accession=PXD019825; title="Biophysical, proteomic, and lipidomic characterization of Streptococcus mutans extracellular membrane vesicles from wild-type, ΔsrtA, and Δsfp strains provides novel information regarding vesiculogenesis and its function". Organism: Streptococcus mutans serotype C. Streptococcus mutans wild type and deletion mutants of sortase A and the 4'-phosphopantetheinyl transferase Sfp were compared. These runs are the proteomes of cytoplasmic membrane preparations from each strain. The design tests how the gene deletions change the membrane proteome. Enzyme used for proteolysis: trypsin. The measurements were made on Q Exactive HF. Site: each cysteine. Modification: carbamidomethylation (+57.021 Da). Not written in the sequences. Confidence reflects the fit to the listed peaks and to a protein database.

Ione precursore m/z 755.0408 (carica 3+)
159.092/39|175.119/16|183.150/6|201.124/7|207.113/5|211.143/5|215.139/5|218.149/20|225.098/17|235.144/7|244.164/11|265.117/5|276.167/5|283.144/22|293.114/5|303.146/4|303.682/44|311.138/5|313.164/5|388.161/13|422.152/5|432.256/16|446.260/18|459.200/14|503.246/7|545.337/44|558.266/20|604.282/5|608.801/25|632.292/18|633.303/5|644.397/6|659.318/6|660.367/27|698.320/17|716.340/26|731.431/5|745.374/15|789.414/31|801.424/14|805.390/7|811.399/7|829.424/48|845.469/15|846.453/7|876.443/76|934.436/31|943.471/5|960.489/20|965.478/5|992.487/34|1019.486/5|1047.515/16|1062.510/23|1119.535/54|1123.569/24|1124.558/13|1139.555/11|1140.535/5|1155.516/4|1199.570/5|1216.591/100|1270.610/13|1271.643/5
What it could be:
1. SHYAVTGLYFYDNSVVDIAK selected as M+1 [fairly confident]
Monoisotopic mass: 2261.1004 Da | Cleavages seen: 16 of 19 | Order taken from the database: S1-H2, D17-I18, A19-K20
Labelled peaks: 201.124 is y2-NH3 | 218.149 is y2 | 225.098 is b2 | 388.161 is b3 | 446.260 is y4 | 459.200 is b4 | 545.337 is y5 | 558.266 is b5 | 644.397 is y6 | 659.318 is b6 | 698.320 is b7-H2O | 716.340 is b7 | 731.431 is y7 | 801.424 is a8 | 811.399 is b8-H2O | 829.424 is b8 | 845.469 is y8 | 943.471 is y9-NH3 | 960.489 is y9 | 992.487 is b9 | 1123.569 is y10 | 1139.555 is b10 | 1270.610 is y11